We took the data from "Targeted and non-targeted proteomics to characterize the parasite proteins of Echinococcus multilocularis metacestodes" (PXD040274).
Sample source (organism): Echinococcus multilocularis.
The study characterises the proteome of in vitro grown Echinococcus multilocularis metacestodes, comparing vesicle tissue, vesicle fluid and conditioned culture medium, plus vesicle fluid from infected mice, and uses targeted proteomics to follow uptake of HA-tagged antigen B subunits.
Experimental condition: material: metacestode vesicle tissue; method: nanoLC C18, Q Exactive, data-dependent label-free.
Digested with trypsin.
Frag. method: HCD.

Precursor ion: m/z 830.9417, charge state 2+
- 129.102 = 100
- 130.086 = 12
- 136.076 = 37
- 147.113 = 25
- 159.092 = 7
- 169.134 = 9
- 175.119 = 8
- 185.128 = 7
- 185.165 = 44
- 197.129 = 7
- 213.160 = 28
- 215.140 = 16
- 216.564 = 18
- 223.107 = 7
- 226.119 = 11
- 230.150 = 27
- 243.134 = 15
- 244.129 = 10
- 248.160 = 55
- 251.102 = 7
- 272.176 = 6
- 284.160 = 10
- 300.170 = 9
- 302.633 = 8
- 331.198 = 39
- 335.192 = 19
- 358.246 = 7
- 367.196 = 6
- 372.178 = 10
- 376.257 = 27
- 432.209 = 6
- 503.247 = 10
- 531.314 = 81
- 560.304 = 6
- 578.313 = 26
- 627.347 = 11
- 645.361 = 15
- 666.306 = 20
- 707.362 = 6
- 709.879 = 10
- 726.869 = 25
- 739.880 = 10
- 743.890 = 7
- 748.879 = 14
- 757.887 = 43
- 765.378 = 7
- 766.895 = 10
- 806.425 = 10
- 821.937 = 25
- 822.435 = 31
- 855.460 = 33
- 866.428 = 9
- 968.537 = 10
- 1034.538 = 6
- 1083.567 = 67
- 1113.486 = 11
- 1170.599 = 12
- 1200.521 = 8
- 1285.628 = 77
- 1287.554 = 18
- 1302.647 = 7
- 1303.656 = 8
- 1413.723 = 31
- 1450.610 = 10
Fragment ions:
- 147.11: y1 +K
- 248.16: y2 +T
- 376.26: y3 +K
- 578.31: y5 +SD
- 806.43: y7 +LD
- 1034.54: y9 +LD
- 645.36: y11 2+ +VR
- 709.88: y12 2+ +E
- 243.13: b2 +LE
- 372.18: b3 +E
- 627.35: b5 +VR
- 855.46: b7 +LD
- 968.54: b8 +L
- 1083.57: b9 +D
- 1170.60: b10 +S
- 1285.63: b11 +D
- 1413.72: b12 +K
- 707.36: b12 2+
- 757.89: b13 2+ +T
- 129.10: y1-H2O
- 130.09: y1-NH3
- 230.15: y2-H2O
- 358.25: y3-H2O
- 560.30: y5-H2O
- 748.88: b13-H2O 2+
- 215.14: a2
- 821.94: precursor-H2O 2+
- 822.44: precursor-NH3 2+
- 244.13: int DK
- 432.21: int SDKT
Possible peptides:
* LEEVRLDLDSDKTK, 0.99
Elemental formula: C70H121N19O27 | Monoisotopic mass: 1659.8679 Da | Precursor mass error: +0.6 ppm | Bond coverage: 10 of 13 | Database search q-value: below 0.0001 | Neutral mass: 1659.869 Da
Probable second peptide in the scan: LVYSSSC(+57.02)TVYGDPSK (2+, m/z 831.89): b2 213.16, y3 331.20, y5 503.25, y6 666.31, y7 765.38, y8 866.43, y10 1113.49, y11 1200.52, y12 1287.55, y13 1450.61